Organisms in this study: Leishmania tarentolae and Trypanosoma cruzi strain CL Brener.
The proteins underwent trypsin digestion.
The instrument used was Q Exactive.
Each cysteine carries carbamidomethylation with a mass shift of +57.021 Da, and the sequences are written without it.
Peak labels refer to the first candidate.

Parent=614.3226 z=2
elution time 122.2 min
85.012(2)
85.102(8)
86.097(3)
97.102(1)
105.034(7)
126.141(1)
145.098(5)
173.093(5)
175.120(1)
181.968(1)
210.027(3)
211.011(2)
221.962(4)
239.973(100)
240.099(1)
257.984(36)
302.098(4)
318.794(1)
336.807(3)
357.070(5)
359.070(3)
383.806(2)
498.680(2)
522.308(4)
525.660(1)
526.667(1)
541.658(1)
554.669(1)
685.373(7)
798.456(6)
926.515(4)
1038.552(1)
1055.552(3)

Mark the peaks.
175.120 y1 +R
522.308 y4 +SFL
685.373 y5 +Y
798.456 y6 +L
926.515 y7 +Q
1055.552 y8 +E
173.093 b2 +TA
145.098 a2
86.097 immonium L/I

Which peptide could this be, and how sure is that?
TAEQLYSFLR
Probability correct: 0.99

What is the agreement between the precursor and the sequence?
Compared with the calculated m/z (614.3220), the error amounts to +0.9 ppm.

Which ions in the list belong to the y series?
y1, y4, y5, y6, y7 and y8.